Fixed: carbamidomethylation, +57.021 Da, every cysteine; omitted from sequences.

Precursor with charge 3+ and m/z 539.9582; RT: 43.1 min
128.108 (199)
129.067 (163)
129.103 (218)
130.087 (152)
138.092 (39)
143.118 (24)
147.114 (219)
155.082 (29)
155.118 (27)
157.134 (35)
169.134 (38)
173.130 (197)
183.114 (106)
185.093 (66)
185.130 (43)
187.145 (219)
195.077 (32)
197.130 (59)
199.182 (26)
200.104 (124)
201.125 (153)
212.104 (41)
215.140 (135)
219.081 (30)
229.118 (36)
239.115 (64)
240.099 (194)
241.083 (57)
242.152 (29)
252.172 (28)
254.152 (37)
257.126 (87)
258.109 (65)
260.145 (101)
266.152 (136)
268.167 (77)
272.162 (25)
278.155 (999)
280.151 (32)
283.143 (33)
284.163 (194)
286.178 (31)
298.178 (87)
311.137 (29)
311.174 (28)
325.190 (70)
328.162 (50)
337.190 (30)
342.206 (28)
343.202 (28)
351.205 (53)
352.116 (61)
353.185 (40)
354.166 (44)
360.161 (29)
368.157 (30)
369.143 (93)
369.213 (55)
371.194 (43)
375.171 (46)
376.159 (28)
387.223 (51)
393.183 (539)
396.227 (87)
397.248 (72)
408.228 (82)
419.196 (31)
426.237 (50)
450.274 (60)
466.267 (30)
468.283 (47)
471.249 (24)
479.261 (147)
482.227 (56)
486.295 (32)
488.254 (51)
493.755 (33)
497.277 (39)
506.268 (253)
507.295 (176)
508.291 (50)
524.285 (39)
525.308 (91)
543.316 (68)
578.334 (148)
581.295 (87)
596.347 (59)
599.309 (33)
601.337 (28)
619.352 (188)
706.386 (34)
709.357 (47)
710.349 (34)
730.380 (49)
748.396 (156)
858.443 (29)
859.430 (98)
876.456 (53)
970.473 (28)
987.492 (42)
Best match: VTTLAGAQQELLN(+0.98)MK [99%]
Elemental formula: C69H120N18O24S
Calculated mass: 1616.8444 Da
Intensity explained: 67%
Cleavages seen: 10 of 14
From protein: Coiled-coil domain-containing protein 107 (CCDC107, Q8WV48)
Neutral mass: 1616.853 Da
Residues the ladder does not order: V1-T2, T3-A5, A7-Q8
Marked peaks:
  147.114 y1
  278.155 y2
  393.183 y3
  506.268 y4
  619.352 y5
  748.396 y6
  876.456 y7
  201.125 b2
  486.295 b5
  543.316 b6
  129.103 y1-H2O
  130.087 y1-NH3
  260.145 y2-H2O
  375.171 y3-H2O
  376.159 y3-NH3
  488.254 y4-H2O
  730.380 y6-H2O
  858.443 y7-H2O
  859.430 y7-NH3
  987.492 y8-NH3
  493.755 y8-H2O^2+
  183.114 b2-H2O
  284.163 b3-H2O
  397.248 b4-H2O
  468.283 b5-H2O
  525.308 b6-H2O
  596.347 b7-H2O
  173.130 a2
  129.067 internal-AG
  157.134 internal-LA-CO
  185.130 internal-LA
  187.145 internal-TL-CO
  197.130 internal-TL-H2O
  200.104 internal-AQ
  215.140 internal-TL
  229.118 internal-LN(+0.98)
  240.099 internal-QE-H2O
  242.152 internal-LAG
  257.126 internal-QQ
  258.109 internal-QE
  268.167 internal-TLA-H2O
  286.178 internal-TLA
  328.162 internal-AQQ
  342.206 internal-LLN(+0.98)
  343.202 internal-TLAG
  353.185 internal-QEL-H2O
  360.161 internal-LN(+0.98)M
  371.194 internal-QEL
  387.223 internal-TTLA
  471.249 internal-ELLN(+0.98)

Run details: The sample derives from Homo sapiens. Proteins were subjected to digestion with trypsin. Fragmentation by HCD.